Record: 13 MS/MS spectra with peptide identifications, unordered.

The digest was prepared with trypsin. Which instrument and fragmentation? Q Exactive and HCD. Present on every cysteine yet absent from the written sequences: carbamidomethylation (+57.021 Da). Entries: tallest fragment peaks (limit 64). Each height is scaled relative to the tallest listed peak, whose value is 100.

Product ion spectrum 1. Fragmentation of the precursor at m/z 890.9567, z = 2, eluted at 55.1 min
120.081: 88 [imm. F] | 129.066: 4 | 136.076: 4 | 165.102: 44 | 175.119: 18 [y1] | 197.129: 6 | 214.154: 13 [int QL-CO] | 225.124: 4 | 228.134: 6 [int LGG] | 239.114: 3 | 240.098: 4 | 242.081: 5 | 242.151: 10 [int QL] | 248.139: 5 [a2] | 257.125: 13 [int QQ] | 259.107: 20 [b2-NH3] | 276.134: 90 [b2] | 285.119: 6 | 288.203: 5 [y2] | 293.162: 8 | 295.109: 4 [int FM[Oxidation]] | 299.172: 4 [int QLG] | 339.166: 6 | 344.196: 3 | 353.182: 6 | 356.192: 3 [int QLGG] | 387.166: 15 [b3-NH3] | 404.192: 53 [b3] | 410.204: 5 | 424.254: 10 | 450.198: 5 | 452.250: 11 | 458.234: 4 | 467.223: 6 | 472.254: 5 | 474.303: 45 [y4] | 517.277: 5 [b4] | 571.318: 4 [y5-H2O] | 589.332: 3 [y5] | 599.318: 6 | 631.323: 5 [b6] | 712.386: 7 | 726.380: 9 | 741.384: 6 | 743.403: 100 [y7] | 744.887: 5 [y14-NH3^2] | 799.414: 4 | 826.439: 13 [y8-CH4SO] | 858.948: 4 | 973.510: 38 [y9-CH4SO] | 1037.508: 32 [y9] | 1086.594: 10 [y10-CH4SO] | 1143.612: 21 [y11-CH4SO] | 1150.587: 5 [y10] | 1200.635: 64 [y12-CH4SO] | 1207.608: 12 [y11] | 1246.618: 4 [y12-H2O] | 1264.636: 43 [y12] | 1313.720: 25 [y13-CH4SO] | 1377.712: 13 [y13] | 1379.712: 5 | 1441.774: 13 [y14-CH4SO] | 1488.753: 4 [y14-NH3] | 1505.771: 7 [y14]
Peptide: FQQLGGIFM[Oxidation]PGDSVLR 99%
Theoretical neutral mass: 1779.8978 Da | Intensity explained: 81% | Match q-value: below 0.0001

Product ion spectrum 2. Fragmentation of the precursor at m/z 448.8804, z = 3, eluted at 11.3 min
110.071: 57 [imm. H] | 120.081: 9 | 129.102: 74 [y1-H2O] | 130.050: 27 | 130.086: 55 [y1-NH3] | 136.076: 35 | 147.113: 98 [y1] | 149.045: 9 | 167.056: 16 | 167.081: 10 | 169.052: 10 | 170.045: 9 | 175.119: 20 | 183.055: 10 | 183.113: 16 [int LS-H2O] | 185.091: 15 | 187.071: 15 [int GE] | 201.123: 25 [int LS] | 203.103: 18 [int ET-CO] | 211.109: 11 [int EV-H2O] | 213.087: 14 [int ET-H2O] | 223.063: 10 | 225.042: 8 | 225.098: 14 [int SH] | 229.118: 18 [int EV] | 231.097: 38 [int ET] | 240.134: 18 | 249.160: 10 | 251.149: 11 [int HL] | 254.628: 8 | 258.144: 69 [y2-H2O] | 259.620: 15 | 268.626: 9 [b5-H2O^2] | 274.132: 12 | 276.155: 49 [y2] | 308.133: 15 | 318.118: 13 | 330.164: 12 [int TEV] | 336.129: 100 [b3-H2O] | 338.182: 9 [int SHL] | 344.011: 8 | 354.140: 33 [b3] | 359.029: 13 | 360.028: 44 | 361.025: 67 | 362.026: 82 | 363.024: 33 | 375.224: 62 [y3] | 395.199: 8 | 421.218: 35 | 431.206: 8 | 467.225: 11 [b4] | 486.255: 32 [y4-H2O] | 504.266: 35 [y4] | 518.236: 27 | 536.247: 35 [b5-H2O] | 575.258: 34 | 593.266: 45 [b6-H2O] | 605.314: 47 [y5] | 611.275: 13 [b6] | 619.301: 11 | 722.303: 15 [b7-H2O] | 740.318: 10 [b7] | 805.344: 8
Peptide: ESHLSGETEVEK 99%
Theoretical neutral mass: 1343.6205 Da | Intensity explained: 61% | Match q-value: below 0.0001

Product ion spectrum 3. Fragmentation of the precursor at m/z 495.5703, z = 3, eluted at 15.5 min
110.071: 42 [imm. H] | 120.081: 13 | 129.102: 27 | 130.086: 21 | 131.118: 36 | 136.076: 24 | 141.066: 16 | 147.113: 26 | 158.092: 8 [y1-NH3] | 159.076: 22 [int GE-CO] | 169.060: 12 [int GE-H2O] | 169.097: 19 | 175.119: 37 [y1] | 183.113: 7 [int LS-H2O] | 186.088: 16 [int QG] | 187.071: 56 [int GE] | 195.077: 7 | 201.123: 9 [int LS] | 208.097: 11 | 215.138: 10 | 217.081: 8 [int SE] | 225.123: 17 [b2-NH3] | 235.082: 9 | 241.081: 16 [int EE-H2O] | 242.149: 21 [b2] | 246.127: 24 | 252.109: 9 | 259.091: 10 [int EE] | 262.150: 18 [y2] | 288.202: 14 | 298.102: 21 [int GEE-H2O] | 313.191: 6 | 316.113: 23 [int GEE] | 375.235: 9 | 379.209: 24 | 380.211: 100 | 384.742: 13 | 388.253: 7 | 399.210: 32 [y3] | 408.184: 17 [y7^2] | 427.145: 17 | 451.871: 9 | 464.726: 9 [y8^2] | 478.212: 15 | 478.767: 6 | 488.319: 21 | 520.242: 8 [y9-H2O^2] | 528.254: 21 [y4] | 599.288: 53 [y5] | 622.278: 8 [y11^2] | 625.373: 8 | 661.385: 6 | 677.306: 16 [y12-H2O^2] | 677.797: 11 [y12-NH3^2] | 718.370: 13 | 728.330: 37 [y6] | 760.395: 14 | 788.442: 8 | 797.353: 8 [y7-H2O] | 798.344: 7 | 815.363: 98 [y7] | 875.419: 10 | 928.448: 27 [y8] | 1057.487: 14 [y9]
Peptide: IQGEELSEAEHSR 99%
Theoretical neutral mass: 1483.6903 Da | Intensity explained: 56% | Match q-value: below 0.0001

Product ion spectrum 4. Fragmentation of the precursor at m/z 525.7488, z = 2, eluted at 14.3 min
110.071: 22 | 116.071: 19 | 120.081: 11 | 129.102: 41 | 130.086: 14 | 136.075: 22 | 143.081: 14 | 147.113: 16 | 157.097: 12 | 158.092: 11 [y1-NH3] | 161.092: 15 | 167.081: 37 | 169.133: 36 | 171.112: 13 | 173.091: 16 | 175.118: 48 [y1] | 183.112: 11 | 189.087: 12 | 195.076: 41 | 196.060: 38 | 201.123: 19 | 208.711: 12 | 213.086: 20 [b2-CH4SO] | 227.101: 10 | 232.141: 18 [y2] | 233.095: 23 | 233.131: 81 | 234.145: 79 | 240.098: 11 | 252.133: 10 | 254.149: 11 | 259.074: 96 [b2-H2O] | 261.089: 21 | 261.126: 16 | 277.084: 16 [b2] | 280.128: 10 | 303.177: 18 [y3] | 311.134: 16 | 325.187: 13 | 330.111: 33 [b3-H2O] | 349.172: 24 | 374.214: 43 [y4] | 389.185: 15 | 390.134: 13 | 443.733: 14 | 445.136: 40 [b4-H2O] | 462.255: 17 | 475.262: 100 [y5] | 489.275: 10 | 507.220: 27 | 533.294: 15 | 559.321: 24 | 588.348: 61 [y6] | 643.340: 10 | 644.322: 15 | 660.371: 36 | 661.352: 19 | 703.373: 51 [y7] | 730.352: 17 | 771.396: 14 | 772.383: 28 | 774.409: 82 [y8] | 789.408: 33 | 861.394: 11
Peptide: EM[Oxidation]ADITAAGR 99%
Theoretical neutral mass: 1049.4812 Da | Intensity explained: 37% | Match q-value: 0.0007

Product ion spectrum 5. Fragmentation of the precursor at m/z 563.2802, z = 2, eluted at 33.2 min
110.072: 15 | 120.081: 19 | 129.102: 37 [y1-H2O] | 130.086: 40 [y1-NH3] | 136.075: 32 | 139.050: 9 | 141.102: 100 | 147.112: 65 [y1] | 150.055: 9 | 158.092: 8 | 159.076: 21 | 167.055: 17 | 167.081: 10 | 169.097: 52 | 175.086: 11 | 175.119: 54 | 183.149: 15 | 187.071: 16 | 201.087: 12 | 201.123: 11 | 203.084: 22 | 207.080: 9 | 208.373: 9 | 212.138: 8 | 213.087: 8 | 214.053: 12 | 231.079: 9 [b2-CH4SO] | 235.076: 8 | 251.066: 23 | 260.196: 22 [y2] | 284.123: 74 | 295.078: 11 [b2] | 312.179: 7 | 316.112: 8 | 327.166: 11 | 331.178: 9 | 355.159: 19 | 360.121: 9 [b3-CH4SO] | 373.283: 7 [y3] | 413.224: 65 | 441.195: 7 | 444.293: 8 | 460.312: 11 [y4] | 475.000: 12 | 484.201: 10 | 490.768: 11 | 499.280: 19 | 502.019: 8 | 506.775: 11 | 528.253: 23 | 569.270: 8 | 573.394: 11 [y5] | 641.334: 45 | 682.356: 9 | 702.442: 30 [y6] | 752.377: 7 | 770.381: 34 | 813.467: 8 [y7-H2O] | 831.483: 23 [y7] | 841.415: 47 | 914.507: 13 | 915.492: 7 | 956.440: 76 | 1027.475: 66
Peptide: M[Oxidation]M[Oxidation]EELSLIK 99%
Theoretical neutral mass: 1124.5457 Da | Intensity explained: 20% | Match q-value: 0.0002

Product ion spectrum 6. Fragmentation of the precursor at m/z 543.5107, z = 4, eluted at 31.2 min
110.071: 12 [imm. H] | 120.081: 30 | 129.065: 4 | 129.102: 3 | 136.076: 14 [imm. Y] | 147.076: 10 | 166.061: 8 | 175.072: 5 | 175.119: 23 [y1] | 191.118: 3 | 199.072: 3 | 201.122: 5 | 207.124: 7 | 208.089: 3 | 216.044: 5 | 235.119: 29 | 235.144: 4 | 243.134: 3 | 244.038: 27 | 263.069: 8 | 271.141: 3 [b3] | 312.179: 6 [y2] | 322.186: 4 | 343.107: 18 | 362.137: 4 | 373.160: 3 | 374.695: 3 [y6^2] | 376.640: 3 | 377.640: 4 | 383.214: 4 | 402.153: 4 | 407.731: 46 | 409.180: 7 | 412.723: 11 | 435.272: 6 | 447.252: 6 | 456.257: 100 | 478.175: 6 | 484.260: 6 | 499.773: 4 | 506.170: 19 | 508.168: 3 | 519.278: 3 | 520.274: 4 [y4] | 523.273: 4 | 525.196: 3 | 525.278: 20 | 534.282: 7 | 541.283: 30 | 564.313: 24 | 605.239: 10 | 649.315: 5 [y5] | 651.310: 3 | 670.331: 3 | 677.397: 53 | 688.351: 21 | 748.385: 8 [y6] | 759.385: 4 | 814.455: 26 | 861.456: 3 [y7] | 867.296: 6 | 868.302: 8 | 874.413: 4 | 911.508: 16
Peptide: AAQVM[Oxidation]GDYTDIEIVEAHHR 90%
Theoretical neutral mass: 2170.0113 Da | Intensity explained: 11% | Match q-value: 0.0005

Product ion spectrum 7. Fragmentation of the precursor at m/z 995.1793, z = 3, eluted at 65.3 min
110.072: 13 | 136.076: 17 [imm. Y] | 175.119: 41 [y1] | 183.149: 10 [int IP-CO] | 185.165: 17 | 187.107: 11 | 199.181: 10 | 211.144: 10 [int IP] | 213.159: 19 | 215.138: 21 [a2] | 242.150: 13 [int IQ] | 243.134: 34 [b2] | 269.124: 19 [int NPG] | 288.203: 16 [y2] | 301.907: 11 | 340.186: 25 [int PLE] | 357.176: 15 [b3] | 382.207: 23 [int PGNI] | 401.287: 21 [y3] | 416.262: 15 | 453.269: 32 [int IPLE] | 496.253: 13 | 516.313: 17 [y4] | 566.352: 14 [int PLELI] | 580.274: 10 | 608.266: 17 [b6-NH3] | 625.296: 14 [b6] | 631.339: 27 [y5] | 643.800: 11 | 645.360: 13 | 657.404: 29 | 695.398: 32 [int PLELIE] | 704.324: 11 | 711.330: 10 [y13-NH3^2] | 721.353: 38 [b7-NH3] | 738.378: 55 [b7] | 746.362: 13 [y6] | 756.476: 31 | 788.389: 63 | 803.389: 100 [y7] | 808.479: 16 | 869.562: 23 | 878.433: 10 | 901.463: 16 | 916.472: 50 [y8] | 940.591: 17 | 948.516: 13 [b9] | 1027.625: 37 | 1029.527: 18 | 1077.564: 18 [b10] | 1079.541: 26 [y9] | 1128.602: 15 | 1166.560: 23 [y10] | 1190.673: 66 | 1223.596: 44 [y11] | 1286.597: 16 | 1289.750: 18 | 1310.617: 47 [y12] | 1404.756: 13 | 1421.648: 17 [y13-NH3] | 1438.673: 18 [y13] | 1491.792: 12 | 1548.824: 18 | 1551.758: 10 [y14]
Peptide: LENPGNIPLELIEIQSGSYLGDDDIIR 99%
Theoretical neutral mass: 2982.5186 Da | Intensity explained: 61% | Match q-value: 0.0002

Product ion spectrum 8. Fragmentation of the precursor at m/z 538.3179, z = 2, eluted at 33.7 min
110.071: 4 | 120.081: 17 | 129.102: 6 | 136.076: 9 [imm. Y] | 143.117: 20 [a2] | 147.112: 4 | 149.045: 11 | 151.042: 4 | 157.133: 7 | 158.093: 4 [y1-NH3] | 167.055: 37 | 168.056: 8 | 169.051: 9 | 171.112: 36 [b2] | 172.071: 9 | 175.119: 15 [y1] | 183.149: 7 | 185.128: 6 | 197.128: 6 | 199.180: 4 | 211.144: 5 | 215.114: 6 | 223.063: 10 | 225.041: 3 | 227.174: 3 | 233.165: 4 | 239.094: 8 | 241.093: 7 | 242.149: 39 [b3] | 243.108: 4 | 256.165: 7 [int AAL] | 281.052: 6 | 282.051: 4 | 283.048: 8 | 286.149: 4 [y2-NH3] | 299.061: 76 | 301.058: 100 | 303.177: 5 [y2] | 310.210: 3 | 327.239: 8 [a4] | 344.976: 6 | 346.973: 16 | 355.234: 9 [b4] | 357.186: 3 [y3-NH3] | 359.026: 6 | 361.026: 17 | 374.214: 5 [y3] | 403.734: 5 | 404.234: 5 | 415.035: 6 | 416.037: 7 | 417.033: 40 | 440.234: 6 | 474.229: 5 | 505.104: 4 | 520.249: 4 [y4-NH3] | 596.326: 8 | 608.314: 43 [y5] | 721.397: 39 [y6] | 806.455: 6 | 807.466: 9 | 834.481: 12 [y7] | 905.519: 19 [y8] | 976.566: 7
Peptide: VAALIAYAQR 99%
Theoretical neutral mass: 1074.6186 Da | Intensity explained: 34% | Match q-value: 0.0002

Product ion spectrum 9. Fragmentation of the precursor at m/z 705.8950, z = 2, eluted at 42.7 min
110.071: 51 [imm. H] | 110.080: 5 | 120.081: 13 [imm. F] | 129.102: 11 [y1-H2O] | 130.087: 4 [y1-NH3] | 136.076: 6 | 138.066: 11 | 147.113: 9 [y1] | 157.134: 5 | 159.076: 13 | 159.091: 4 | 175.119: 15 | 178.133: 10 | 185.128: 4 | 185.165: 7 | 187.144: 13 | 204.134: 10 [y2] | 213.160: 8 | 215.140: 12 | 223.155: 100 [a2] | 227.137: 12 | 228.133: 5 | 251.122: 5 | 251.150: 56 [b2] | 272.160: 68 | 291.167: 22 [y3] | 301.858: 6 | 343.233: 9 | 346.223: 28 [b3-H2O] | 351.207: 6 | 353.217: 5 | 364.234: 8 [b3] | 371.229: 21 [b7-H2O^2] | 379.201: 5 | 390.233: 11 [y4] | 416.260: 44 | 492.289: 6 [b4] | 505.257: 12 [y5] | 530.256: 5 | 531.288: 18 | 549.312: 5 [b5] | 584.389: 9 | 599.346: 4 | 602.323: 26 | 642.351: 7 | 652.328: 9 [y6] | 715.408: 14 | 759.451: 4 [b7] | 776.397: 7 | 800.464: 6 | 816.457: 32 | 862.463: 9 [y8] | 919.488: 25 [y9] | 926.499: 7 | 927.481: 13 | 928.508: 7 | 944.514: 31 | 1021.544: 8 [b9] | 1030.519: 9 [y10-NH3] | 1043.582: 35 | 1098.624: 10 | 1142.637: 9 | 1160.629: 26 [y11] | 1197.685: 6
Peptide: HILQGPLFDVSGK 99%
Theoretical neutral mass: 1409.7667 Da | Intensity explained: 47% | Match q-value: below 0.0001

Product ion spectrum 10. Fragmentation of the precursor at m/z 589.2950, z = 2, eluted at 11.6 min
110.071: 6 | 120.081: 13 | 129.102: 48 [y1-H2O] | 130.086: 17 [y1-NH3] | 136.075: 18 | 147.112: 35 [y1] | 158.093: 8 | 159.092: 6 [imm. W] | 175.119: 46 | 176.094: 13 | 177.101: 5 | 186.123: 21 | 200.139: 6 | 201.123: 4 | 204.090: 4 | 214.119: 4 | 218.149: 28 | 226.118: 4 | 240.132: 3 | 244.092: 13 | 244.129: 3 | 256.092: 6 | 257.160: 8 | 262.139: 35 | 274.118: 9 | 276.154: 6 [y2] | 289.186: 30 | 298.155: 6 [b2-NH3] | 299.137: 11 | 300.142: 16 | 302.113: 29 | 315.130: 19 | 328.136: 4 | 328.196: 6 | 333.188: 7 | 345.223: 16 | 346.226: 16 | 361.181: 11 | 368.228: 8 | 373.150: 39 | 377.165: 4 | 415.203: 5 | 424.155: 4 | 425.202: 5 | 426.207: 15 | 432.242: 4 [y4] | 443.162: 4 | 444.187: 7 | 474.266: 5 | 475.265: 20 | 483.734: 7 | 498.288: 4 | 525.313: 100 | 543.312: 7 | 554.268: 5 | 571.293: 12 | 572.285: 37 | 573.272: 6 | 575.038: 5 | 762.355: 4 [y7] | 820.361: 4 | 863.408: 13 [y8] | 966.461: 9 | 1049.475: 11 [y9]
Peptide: KWTDQSGVEK 90%
Theoretical neutral mass: 1176.5775 Da | Intensity explained: 17% | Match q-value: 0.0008

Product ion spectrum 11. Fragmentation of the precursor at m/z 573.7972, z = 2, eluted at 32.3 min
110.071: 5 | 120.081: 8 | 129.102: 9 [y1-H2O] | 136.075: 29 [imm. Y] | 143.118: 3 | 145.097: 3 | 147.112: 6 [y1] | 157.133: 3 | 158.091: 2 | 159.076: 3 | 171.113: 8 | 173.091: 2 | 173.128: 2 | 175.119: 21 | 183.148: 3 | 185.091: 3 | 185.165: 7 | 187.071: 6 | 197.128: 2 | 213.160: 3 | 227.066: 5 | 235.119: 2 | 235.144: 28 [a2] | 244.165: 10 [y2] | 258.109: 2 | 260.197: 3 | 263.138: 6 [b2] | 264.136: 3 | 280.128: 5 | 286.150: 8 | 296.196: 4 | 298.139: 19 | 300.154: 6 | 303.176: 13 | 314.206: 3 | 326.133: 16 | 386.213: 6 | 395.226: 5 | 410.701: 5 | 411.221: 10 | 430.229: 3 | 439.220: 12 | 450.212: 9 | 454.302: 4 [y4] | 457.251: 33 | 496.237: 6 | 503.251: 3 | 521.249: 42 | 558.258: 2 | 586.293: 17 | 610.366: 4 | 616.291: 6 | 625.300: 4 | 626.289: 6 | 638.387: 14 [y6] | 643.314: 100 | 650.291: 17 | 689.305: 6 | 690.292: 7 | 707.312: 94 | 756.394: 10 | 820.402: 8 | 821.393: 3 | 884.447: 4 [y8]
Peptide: YVMDPSPIPK 90%
Theoretical neutral mass: 1145.5791 Da | Intensity explained: 16% | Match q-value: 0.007

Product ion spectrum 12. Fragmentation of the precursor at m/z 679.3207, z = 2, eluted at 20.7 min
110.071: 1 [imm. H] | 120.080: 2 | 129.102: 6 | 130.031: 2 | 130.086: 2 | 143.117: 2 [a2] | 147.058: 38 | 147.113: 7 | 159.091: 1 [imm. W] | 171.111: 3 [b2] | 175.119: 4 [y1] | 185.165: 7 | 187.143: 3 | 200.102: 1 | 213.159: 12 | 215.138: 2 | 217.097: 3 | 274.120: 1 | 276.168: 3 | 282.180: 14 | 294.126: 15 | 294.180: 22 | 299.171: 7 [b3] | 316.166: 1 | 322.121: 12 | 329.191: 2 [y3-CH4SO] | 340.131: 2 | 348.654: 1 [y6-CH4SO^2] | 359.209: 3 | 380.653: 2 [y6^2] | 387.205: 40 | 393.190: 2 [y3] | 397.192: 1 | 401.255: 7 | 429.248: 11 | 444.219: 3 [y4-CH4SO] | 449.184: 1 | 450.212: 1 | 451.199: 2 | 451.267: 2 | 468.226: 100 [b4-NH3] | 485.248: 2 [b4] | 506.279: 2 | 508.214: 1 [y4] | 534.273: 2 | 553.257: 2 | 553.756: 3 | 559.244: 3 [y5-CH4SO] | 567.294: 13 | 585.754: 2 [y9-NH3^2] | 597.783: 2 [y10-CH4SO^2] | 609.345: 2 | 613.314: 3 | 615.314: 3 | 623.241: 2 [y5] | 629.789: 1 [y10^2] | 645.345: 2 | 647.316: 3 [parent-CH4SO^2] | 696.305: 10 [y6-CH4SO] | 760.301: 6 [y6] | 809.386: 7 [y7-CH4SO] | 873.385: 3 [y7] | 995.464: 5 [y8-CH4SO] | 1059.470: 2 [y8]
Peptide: VAQWLHDDAM[Oxidation]R 99%
Theoretical neutral mass: 1356.6245 Da | Intensity explained: 41% | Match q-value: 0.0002

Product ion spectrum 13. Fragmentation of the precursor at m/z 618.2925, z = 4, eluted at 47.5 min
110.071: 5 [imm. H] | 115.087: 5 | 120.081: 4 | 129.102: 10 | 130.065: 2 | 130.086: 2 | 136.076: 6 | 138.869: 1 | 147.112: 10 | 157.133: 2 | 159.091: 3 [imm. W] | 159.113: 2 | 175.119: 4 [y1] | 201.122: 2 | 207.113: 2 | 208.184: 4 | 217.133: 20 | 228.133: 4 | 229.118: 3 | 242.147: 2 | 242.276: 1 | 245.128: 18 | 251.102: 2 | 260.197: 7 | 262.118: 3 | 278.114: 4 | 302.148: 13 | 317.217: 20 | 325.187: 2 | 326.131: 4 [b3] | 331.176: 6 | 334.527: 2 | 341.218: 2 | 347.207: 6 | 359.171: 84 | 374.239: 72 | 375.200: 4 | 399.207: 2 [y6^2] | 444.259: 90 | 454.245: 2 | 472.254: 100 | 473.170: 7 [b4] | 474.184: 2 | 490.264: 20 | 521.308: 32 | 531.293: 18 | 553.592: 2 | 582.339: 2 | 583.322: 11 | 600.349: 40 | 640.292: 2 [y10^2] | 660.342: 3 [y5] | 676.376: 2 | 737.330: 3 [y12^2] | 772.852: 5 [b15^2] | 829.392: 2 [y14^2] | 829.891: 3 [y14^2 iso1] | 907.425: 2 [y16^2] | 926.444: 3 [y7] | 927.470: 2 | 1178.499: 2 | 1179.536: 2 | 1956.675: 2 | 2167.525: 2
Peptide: [Gln->pyro-Glu]-QDVM[Oxidation]LAGVIAGHTHDEHWDLAR 90%
Theoretical neutral mass: 2469.1495 Da | Intensity explained: 7% | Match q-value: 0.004